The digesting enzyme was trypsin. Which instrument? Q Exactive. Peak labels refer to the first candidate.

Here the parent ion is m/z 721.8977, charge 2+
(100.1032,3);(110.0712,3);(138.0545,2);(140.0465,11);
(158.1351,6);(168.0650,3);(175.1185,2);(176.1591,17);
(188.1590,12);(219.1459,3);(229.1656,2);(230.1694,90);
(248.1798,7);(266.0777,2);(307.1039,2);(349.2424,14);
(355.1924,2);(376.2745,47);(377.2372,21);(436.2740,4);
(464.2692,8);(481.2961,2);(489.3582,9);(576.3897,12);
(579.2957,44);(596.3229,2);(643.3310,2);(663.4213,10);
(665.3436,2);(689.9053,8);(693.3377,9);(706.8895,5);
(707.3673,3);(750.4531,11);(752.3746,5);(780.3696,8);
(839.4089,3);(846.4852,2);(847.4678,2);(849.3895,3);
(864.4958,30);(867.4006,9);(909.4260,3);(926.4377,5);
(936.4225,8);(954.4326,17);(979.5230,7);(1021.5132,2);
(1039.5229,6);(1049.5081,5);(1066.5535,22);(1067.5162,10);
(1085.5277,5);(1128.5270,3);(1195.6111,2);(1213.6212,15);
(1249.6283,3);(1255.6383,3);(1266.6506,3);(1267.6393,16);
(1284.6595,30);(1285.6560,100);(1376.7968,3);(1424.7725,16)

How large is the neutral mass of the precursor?
M = (m/z − 1.00728) × 2 = 1441.781 Da.

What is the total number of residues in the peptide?
The peptide has 9 residues.

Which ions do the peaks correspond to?
- 376.2745: y1
- 489.3582: y2
- 576.3897: y3
- 663.4213: y4
- 750.4531: y5
- 864.4958: y6
- 979.5230: y7
- 1066.5535: y8
- 377.2372: b1
- 464.2692: b2
- 579.2957: b3
- 693.3377: b4
- 780.3696: b5
- 867.4006: b6
- 954.4326: b7
- 1067.5162: b8
- 846.4852: y6-18
- 847.4678: y6-17
- 849.3895: b6-18
- 936.4225: b7-18
- 1049.5081: b8-18
- 349.2424: a1
- 436.2740: a2
- 665.3436: a4
- 752.3746: a5
- 839.4089: a6
- 926.4377: a7
- 1039.5229: a8
- 230.1694: intact tag

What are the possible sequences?
* (+229.16)-FSDNSSSIK(+229.16) [99%]

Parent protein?
Phosphoribosylformylglycinamidine synthase (NEMVEDRAFT_v1g79992, A7RFF5), residues 286 to 294.